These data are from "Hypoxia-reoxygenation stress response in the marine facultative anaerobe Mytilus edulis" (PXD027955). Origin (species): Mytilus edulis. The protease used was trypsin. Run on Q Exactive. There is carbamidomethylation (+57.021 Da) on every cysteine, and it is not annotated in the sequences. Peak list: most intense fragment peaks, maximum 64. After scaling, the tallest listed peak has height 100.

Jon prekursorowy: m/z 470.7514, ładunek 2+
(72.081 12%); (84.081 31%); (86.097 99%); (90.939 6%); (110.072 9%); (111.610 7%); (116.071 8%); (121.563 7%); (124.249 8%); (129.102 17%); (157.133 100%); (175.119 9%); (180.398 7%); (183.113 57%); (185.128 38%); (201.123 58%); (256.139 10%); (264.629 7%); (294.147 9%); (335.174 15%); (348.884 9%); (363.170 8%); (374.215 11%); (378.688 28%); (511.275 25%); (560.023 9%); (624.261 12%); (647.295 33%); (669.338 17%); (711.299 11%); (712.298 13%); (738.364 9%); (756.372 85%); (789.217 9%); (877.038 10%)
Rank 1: ALSSAHQAR
Assignment confidence: 0.98
PTMs: none
Elemental formula: C38H65N15O13
Error: -0.4 ppm
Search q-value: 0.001
Matched peaks:
(72.081 12%) = ?; (84.081 31%) = ?; (86.097 99%) = immonium L/I; (90.939 6%) = ?; (110.072 9%) = immonium H; (111.610 7%) = ?; (116.071 8%) = ?; (121.563 7%) = ?; (124.249 8%) = ?; (129.102 17%) = ?; (157.133 100%) = a2; (175.119 9%) = y1; (180.398 7%) = ?; (183.113 57%) = int(LS-H2O); (185.128 38%) = b2; (201.123 58%) = int(LS); (256.139 10%) = y4²⁺; (264.629 7%) = ?; (294.147 9%) = ?; (335.174 15%) = y6²⁺; (348.884 9%) = ?; (363.170 8%) = ?; (374.215 11%) = y3; (378.688 28%) = y7²⁺; (511.275 25%) = y4; (560.023 9%) = ?; (624.261 12%) = ?; (647.295 33%) = ?; (669.338 17%) = y6; (711.299 11%) = ?; (712.298 13%) = ?; (738.364 9%) = y7-H2O; (756.372 85%) = y7; (789.217 9%) = ?; (877.038 10%) = ?